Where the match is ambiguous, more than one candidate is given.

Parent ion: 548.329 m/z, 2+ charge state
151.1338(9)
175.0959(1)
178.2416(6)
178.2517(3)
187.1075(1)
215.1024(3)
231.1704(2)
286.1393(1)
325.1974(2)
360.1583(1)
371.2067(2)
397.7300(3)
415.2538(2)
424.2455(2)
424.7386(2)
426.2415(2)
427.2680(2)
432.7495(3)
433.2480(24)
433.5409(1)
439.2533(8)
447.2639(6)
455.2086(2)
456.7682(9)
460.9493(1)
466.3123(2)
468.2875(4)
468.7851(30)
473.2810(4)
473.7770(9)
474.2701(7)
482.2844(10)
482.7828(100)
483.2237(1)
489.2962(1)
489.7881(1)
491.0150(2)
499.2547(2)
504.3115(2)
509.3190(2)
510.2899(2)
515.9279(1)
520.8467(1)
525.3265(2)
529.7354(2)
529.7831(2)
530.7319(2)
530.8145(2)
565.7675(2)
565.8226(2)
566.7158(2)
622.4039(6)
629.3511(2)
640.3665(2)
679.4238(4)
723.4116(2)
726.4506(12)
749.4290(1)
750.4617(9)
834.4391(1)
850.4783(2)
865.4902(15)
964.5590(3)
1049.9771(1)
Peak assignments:
mz,ion
187.1075,int(DV-CO)
215.1024,int(DV)
231.1704,y2
325.1974,b3
424.2455,b8-H2O^2+
424.7386,b8-NH3^2+
433.2480,b8^2+
473.7770,b9-H2O^2+
474.2701,b9-NH3^2+
482.7828,b9^2+
509.3190,b5
622.4039,b6
679.4238,int(PRALLQ)
750.4617,b7
865.4902,b8
964.5590,b9
Rank 1: APRALLQDVL, secure, 99%
Chemical formula: C49H86N14O14; Matched intensity: 54%; Backbone bonds with an ion: 6 of 9; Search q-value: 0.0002; From protein: Carbohydrate sulfotransferase 14 (CHST14, Q8NCH0); Protein's organism: Homo sapiens; Precursor neutral mass: 1094.643 Da; Order not shown by the fragments: A1-R3, A4-L5

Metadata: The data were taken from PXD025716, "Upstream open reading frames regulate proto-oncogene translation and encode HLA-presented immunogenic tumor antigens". Origin (species): Homo sapiens. Experimental condition: material: CD34-enriched hematopoietic progenitor cells from mobilized blood; clinical group: benign (no hematological malignancy); extract: HLA class I peptides (W6/32 immunoaffinity); method: nano-LC-MS/MS, Orbitrap Fusion Lumos, CID, positive. The peptides under study were measured in the absence of a protease digestion step. Fragmented using CID.